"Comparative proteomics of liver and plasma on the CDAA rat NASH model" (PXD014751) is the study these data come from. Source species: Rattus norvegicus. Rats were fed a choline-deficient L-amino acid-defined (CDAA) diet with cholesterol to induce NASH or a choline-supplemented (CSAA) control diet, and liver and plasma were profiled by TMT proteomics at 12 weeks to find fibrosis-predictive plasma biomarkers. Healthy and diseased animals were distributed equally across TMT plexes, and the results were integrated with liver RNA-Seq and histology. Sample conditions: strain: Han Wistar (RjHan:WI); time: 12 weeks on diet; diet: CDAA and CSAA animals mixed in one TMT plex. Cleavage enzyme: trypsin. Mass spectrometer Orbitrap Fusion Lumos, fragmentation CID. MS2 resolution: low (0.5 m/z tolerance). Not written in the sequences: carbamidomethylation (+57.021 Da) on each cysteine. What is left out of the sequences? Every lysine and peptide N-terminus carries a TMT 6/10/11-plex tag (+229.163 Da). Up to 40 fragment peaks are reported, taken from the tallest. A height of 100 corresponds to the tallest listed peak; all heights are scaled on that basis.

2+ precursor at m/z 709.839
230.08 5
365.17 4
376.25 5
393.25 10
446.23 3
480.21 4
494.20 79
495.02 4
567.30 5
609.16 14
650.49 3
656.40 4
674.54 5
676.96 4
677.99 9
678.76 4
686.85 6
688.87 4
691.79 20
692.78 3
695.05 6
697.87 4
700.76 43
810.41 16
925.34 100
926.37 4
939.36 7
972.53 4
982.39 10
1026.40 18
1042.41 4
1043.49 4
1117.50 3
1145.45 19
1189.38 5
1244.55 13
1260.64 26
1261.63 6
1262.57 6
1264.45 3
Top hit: YSSGGEDGYVR
Estimated confidence: 99%
Other candidates: n/a
Share of listed intensity explained: 71%; Cleavages seen: 8 of 10; Protein match: Eukaryotic translation initiation factor 3 subunit I (Eif3i, B0BNA7); Protein's organism: Rattus norvegicus; Cleavage: one end was not made by the enzyme
Labelled peaks: 365.17 is a1, 393.25 is b1, 480.21 is b2, 494.20 is y4, 495.02 is y4 isotope, 567.30 is b3, 609.16 is y5, 700.76 is p-H2O 2+, 810.41 is b6, 925.34 is b7, 926.37 is b7 isotope, 939.36 is y9, 982.39 is b8, 1026.40 is y10, 1117.50 is a9, 1145.45 is b9, 1244.55 is b10